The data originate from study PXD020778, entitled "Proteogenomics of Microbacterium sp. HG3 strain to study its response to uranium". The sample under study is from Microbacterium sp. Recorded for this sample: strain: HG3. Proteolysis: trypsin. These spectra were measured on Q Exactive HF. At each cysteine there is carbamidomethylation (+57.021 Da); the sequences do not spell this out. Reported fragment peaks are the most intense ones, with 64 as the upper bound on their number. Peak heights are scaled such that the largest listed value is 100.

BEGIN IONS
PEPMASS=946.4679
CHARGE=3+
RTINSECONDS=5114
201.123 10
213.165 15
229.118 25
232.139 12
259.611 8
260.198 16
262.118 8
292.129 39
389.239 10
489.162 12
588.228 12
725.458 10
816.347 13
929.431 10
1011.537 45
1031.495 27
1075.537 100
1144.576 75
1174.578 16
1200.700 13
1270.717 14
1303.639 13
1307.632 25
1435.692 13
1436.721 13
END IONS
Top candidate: KSTLEVEDEIYQVEVPM[Oxidation]EDVVEIK (0.90)
Bond coverage: 8 of 23; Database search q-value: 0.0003; Measured neutral mass: 2836.382 Da
What each peak is: y2 (260.198); y3 (389.239); y9 (1075.537); y11 (1303.639); b9 (1031.495); b10 (1144.576); b11 (1307.632); b12 (1435.692); y9-64 (1011.537); int EV-28 (201.123); int EV (229.118); int YQ (292.129); int PM[Oxidation]ED (489.162)